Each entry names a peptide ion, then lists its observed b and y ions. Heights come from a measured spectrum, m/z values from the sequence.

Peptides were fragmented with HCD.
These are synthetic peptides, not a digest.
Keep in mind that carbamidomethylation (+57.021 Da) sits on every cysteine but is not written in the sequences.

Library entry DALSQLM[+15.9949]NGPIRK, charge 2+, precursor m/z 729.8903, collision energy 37
147.113	13	y1
187.071	100	b2
300.155	68	b3
303.214	27	y2
387.187	27	b4
513.351	23	y4
515.246	6	b5
570.372	49	y5
580.316	21	y10 2+
628.330	7	b6
636.858	6	y11 2+
684.415	63	y6
831.451	45	y7
944.535	49	y8
1072.593	27	y9
1159.625	50	y10

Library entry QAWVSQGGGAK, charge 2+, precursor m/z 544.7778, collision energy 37
147.113	13	y1
200.103	15	b2
218.150	7	y2
275.171	10	y3
332.193	13	y4
386.182	10	b3
389.214	43	y5
517.273	13	y6
604.305	100	y7
703.373	44	y8
889.453	28	y9
960.490	5	y10

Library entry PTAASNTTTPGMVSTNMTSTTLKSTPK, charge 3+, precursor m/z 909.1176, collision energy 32
147.113	19	y1
199.108	45	b2
244.166	100	y2
270.145	66	b3
341.182	44	b4
345.213	18	y3
428.214	21	b5
432.245	32	y4
438.263	6	y8 2+
481.779	8	y9 2+
532.303	11	y10 2+
542.257	21	b6
560.340	36	y5
597.824	8	y11 2+
643.305	16	b7
654.845	11	y12 2+
673.424	25	y6
705.369	8	y13 2+
744.352	20	b8
748.885	19	y14 2+
774.472	20	y7
798.419	12	y15 2+
845.400	66	b9
875.520	25	y8
940.976	93	y18 2+
962.552	61	y9
991.500	31	y19 2+
999.474	56	b11
1063.599	96	y10
1130.515	28	b12
1194.640	37	y11
1229.583	16	b13
1308.683	38	y12
1409.730	33	y13
1496.762	58	y14
1595.831	17	y15
1880.946	17	y18

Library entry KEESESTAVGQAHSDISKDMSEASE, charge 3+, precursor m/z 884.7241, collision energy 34
148.060	67	y1
235.092	100	y2
258.145	29	b2
306.130	14	y3
387.187	27	b3
431.693	8	b8 2+
474.219	11	b4
481.227	9	b9 2+
509.738	6	b10 2+
522.204	9	y5
603.262	24	b5
677.815	11	b13 2+
690.294	20	b6
718.304	10	y13 2+
721.331	8	b14 2+
778.845	33	b15 2+
791.342	19	b7
835.387	23	b16 2+
846.362	8	y16 2+
862.379	43	b8
878.903	14	b17 2+
896.367	9	y8
961.447	26	b9
983.399	11	y9
1000.464	12	b19 2+
1018.469	8	b10
1146.527	10	b11
1217.564	16	b12
1298.542	8	y12

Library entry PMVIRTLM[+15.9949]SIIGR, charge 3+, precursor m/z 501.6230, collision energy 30
175.119	8	y1
229.101	22	b2
232.140	1	y2
328.169	4	b3
345.224	6	y3
458.309	2	y4
523.280	1	b9 2+
531.808	6	y9 2+
545.341	7	y5
588.350	29	y10 2+
637.884	100	y11 2+
692.376	2	y6
703.405	81	y12 2+

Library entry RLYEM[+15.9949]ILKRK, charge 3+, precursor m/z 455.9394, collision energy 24
147.113	18	y1
270.192	9	b2
272.700	25	y4 2+
281.653	7	b4 2+
303.214	16	y2
329.242	9	y5 2+
355.171	50	b5 2+
402.760	57	y6 2+
411.713	6	b6 2+
431.309	92	y3
433.256	21	b3
544.393	100	y4
548.813	5	y8 2+
562.298	91	b4
605.355	7	y9 2+
610.353	10	b9 2+
657.477	36	y5
709.334	60	b5
822.418	31	b6
935.502	9	b7

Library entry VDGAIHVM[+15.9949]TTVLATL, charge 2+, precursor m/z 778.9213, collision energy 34
132.102	67	y1
215.103	18	b2
233.150	100	y2
272.124	10	b3
343.161	11	b4
456.245	5	b5
470.731	6	b9 2+
521.255	14	b10 2+
593.304	40	b6
692.373	38	b7
713.374	9	b14 2+
839.408	18	b8
940.456	16	b9
1041.503	40	b10
1140.572	45	b11
1253.656	25	b12

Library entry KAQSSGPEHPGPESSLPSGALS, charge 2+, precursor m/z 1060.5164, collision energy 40
110.071	41	Imm-H
200.139	17	b2
219.134	25	y2
328.198	20	b3
347.193	2	y4
415.230	12	b4
434.225	3	y5
502.262	8	b5
531.277	58	y6
538.760	10	b11 2+
644.361	5	y7
651.807	10	b13 2+
668.331	17	y14 2+
695.323	9	b14 2+
738.839	9	b15 2+
781.378	11	y16 2+
785.379	20	b8
795.381	5	b16 2+
922.438	100	b9
1019.490	7	b10
1076.512	11	b11
1198.595	4	y13
1302.607	5	b13